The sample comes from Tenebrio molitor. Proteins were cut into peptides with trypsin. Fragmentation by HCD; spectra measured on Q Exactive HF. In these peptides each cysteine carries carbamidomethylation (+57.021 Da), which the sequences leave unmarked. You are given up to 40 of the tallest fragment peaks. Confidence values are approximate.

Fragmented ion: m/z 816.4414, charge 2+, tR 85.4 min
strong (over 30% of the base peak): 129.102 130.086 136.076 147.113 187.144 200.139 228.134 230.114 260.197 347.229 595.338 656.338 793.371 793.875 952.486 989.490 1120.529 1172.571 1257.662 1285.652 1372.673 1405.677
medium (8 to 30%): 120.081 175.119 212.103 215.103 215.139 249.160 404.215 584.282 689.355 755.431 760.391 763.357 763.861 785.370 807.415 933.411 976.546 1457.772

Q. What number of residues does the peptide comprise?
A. The peptide is 15 residues long.

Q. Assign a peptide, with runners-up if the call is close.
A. (+42.01)-ATIDGRPAQYGISLK
Est. probability: 0.98
Could also be: none close

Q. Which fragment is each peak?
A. y(1)+ 147.113, y(1)-H2O+ 129.102, imm. Y 136.076, y(1)-NH3+ 130.086, y(3)+ 347.229, y(11)++ 595.338, b(11)+ 1172.571, int(TI-CO) 187.144, b(9)+ 952.486, a(12)+ 1257.662, b(6)+ 656.338, b(12)+ 1285.652, y(2)+ 260.197, int(TI) 215.139, y(9)+ 976.546, b(2)+ 215.103

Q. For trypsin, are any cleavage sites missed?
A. No, none.